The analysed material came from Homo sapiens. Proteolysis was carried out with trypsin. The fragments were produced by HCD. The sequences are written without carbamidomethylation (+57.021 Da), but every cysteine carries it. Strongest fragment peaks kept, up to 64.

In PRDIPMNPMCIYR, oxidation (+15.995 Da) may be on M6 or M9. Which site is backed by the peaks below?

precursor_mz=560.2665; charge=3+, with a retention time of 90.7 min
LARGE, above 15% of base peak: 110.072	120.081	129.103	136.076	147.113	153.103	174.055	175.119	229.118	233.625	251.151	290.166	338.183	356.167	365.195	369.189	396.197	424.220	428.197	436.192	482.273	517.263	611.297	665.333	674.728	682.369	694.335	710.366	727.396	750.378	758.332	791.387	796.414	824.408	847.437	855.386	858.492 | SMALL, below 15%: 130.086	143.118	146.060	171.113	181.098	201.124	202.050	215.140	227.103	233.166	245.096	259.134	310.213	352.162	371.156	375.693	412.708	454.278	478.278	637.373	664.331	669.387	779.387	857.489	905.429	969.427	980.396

The modification is assigned to M9: PRDIPMNPM(+15.99)CIYR. Checked against y6(2+) at 428.197, b7 at 824.408 and y6 at 855.386: M9 fits, no fit for M6.

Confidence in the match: 99%
Annotated peaks: 136.076 (Imm-Y) | 175.119 (y1) | 290.166 (b5(2+)) | 338.183 (y2) | 352.162 (b3-17) | 369.189 (b3) | 371.156 (y5-17(2+)) | 396.197 (y6-64(2+)) | 412.708 (b7(2+)) | 428.197 (y6(2+)) | 454.278 (a4) | 482.273 (b4) | 611.297 (y4) | 682.369 (a6) | 694.335 (y5-64) | 710.366 (b6) | 758.332 (y5) | 791.387 (y6-64) | 796.414 (a7) | 824.408 (b7) | 855.386 (y6) | 905.429 (y7-64) | 969.427 (y7)